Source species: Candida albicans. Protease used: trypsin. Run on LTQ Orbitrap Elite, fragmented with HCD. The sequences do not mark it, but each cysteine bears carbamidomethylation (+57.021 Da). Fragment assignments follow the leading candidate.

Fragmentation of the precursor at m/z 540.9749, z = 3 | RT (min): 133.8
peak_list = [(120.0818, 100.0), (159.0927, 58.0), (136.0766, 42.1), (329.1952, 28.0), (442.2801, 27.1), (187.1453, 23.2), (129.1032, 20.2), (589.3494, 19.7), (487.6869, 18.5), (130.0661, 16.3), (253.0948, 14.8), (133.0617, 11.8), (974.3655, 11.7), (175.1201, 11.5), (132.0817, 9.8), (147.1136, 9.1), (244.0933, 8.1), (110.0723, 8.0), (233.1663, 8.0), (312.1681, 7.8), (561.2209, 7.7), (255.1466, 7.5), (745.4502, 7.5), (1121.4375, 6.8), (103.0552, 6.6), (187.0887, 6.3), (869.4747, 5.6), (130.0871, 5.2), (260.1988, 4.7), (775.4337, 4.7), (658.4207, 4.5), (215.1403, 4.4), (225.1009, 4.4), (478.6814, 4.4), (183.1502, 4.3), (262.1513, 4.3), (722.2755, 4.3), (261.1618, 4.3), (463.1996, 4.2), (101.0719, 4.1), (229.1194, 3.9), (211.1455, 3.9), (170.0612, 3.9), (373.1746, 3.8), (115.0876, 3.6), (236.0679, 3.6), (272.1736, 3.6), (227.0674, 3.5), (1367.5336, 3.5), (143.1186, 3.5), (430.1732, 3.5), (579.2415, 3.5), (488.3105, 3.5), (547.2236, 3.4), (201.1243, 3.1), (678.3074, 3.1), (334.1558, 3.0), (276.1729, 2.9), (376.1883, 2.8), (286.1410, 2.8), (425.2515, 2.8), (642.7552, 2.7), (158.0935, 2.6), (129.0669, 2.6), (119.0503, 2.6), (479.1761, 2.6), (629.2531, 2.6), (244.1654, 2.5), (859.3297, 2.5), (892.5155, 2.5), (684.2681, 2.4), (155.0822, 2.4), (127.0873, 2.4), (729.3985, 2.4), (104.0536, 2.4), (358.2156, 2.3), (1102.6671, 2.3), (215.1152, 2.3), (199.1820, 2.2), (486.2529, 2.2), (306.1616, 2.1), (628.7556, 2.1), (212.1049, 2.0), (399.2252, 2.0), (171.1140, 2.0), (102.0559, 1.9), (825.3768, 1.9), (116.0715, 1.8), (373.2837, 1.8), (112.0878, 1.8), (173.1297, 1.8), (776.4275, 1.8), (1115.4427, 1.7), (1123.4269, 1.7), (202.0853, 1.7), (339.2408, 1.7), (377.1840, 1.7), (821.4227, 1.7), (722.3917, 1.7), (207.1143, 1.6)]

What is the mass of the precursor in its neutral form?
1619.903 Da, the result of (m/z minus 1.00728) times 3.

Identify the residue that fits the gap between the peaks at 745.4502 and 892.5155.
Here the gap is 147.0653, a match for phenylalanine (F) with its residue mass of 147.0684.

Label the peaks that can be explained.
y_1 +K 147.1136; y_2 +I 260.1988; y_3 +L 373.2837; y_3(2+) 187.1453; y_4 +D 488.3105; y_6 +GI 658.4207; y_7 +S 745.4502; y_8 +F 892.5155; y_10 +PL 1102.6671; b_2 +DQ 244.0933; b_6 729.3985; y_1-H2O 129.1032; y_1-NH3 130.0871; b_2-NH3 227.0674; internal-GID 286.1410; internal-KPL 339.2408; internal-PLF 358.2156; internal-SGID 373.1746; internal-GIDL 399.2252; imm. Q 101.0719; imm. F 120.0818

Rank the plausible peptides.
1. DQFKPLFSGIDLIK (firm)
Further peaks fit a co-eluting peptide: DHYDRGDDFYTWFLGPR, charge 4, m/z 540.75; its peaks: y_1 175.1201; b_2 253.0948; y_2 272.1736; y_3 329.1952; y_4 442.2801; y_5 589.3494; y_6 775.4337; b_8 974.3655; b_9 1121.4375